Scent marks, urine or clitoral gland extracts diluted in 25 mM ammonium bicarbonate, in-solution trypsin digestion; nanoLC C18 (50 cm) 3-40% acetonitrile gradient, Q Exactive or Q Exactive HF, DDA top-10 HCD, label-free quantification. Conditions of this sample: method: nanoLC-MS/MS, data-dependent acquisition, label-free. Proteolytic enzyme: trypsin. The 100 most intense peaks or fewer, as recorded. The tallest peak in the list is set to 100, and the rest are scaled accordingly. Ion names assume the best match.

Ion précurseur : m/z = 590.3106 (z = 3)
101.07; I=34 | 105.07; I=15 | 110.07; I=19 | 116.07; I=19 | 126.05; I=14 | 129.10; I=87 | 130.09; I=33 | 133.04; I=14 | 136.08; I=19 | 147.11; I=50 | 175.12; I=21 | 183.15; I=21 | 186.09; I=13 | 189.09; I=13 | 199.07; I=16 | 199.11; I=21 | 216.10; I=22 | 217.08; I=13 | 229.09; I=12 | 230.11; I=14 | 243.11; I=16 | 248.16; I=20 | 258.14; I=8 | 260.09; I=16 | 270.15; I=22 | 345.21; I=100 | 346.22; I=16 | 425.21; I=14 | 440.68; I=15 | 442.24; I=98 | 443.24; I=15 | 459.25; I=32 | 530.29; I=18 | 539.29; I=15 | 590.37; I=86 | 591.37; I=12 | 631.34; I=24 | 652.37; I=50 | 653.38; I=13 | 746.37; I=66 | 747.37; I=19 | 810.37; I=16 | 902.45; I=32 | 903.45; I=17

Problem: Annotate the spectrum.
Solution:
147.11 y1 +K
248.16 y2 +T
345.21 y3 +P
459.25 y4 +N
530.29 y5 +A
631.34 y6 +T
746.37 y7 +D
902.45 y9 +GV
442.24 b5
539.29 b6 +P
270.15 b6++
652.37 b7 +I
129.10 y1-H2O
130.09 y1-NH3
116.07 y2-NH3++
425.21 b5-NH3
186.09 int AN
189.09 int DT-CO
199.07 int DT-H2O
199.11 int PT
216.10 int SQ
217.08 int DT
243.11 int ANG
101.07 imm(Q)
346.22 y3 13C
443.24 b5 13C
653.38 b7 13C
747.37 y7 13C
903.45 y9 13C

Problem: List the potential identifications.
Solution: {"KANGAPISQGVDTANPTK": 0.99}

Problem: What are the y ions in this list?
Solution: y1, y2, y3, y4, y5, y6, y7 and y9.

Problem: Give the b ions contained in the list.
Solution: b5, b6 and b7.

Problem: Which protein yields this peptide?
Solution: Ig lambda-2 chain C region (P20767), residues 42 to 59; number of other genes with the same peptide: 1.

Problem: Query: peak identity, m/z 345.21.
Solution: The ion at m/z 345.21 is y3, corresponding to the last 3 residues (PTK), charge 1+.